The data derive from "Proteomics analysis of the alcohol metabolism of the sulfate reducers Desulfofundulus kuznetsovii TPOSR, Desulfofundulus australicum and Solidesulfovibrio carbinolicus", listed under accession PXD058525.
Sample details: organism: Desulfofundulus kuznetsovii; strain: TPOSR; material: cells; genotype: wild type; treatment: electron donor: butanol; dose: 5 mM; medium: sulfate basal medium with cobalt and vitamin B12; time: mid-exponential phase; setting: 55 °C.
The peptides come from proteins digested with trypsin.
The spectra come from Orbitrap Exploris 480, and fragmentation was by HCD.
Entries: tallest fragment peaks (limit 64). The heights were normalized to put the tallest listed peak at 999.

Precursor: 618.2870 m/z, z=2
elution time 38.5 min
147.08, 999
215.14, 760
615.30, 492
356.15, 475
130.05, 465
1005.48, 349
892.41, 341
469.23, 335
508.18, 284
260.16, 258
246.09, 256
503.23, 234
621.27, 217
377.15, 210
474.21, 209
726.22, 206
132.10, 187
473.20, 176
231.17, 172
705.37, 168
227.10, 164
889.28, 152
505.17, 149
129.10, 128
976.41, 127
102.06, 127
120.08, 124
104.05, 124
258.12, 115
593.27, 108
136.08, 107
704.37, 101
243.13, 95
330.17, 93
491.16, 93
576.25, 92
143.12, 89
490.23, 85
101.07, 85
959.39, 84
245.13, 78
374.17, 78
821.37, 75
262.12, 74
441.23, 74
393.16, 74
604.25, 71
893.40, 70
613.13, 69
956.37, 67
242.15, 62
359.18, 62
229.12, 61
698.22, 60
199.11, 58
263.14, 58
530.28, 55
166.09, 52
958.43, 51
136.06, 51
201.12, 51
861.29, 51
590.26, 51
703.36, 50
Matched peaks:
- 101.07: imm(Q)
- 102.06: imm(E)
- 104.05: imm(M)
- 120.08: imm(F)
- 130.05: y1-NH3+
- 147.08: y1+
- 242.15: y2-H2O+
- 243.13: y2-NH3+
- 246.09: b2+
- 260.16: y2+
- 356.15: internal PEE
- 377.15: internal NFD
- 393.16: b3+
- 469.23: internal LPEE
- 490.23: internal NFDL
- 491.16: b4-NH3+
- 508.18: b4+
- 593.27: a5+
- 604.25: b5-NH3+
- 615.30: y5+
- 621.27: b5+
- 959.39: b8-NH3+
- 976.41: b8+
First choice: MNFDLPEELQ - 99%
Monoisotopic mass: 1234.5540 Da
Mass error: +4.4 ppm
Matched intensity: 50%
Bond coverage: 6 of 9
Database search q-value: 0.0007